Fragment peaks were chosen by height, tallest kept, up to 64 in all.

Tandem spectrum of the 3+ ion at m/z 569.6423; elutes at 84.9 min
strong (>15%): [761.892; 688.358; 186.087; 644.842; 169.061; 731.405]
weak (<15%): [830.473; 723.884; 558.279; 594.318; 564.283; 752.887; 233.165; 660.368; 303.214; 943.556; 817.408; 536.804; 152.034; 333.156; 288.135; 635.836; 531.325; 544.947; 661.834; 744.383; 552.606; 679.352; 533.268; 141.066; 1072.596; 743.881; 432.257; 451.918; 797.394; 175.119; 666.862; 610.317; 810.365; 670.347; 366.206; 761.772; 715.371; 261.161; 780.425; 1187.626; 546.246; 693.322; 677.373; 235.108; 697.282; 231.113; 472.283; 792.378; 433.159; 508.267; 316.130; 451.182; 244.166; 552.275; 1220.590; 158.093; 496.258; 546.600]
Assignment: FLNLTENDIQKFPK, probability 90%
Calculated monoisotopic mass: 1705.9039 Da
Error: +0.7 ppm
Explained intensity: 6%
Bonds covered: 5 of 13
Precursor neutral mass: 1705.905 Da
Marked peaks: 233.17 a_2; 244.17 y_2; 261.16 b_2; 610.32 y_10^2; 666.86 y_11^2; 715.37 y_12-NH3^2; 723.88 y_12^2; 780.43 y_13^2
Probably mixed in: GQFSTDELVAEVEKR, charge 3, m/z 569.96; its peaks: 175.12 y_1; 186.09 b_2; 303.21 y_2; 333.16 b_3; 432.26 y_3; 531.33 y_4; 660.37 y_5; 731.41 y_6; 830.47 y_7; 943.56 y_8; 1072.60 y_9; 1187.63 y_10

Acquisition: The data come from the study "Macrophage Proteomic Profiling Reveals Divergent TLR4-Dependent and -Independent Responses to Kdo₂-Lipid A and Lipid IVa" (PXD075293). Sample: Mus musculus. Sample conditions: strain: immortalized bone-marrow-derived macrophages (iBMDM); material: cells; genotype: wild type; treatment: Pam3CSK4 priming then transfected Kdo2-lipid A (double stimulation); time: 6 h priming then 24 h transfection. The protease used was trypsin. The mass spectrometer used was LTQ Orbitrap Elite, with HCD as the fragmentation method.